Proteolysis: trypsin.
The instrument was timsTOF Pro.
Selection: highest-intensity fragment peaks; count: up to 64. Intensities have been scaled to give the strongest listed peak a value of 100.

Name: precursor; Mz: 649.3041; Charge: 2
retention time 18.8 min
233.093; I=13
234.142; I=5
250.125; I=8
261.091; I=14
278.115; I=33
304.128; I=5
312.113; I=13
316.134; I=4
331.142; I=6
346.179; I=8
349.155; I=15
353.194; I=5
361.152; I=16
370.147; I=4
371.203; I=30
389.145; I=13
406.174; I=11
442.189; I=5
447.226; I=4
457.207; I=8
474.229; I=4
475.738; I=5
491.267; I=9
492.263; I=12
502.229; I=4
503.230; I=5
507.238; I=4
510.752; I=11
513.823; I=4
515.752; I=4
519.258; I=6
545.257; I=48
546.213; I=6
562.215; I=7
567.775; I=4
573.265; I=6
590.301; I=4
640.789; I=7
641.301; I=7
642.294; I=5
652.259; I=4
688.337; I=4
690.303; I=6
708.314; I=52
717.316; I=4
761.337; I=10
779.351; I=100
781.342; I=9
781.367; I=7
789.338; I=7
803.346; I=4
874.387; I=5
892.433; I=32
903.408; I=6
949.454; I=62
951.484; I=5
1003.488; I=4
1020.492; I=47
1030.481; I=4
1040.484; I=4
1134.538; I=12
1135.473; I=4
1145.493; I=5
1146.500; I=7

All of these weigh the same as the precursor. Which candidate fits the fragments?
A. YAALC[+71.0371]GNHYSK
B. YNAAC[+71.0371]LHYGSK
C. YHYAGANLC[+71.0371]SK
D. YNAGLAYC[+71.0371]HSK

D. Matched b and y ions by option: 3 for A, 8 for B, 3 for C and 16 for D.

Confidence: very strong
Annotated peaks:
234.142	y_2
261.091	b_2-NH3
278.115	b_2
312.113	int(C[+71.0371]H)
331.142	b_3-H2O
349.155	b_3
353.194	y_3-H2O
371.203	y_3
389.145	b_4-NH3
406.174	b_4
502.229	b_5-NH3
510.752	y_9++
519.258	b_5
545.257	y_4
546.213	int(AYC[+71.0371]H)
567.775	y_10++
573.265	b_6-NH3
590.301	b_6
640.789	precursor-NH3++
690.303	y_5-H2O
708.314	y_5
761.337	y_6-H2O
779.351	y_6
892.433	y_7
949.454	y_8
1020.492	y_9
1134.538	y_10